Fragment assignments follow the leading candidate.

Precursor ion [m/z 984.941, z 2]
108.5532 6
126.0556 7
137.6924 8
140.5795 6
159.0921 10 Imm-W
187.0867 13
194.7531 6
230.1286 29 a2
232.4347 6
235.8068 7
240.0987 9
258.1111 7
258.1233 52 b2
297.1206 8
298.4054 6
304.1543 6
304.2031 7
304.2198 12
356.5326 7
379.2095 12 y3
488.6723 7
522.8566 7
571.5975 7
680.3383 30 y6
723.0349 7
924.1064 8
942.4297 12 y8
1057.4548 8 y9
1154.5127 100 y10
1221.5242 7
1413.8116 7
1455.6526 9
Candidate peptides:
1) AWEQGSGVPDFDTAEGFR	0.90
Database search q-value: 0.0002; Protein match: 2'-5'-oligoadenylate synthase 2 (OAS2, P29728); Location: 576-593; Order not fixed by the main ion series: A1-W2, E3-V8, F11-D12, T13-E15, G16-R18

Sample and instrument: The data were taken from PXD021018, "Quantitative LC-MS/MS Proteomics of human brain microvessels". Material from Homo sapiens was analysed. Label-free quantitative proteomics of microvessels isolated from human brain samples to measure drug-metabolizing enzymes, transporters and other proteins for use in physiologically based pharmacokinetic models. The samples are individual donor brains. Recorded for this sample: material: brain microvessels; extract: tryptic peptides (FASP). Cleavage enzyme: trypsin. Acquisition details: instrument Q Exactive HF, fragmentation HCD.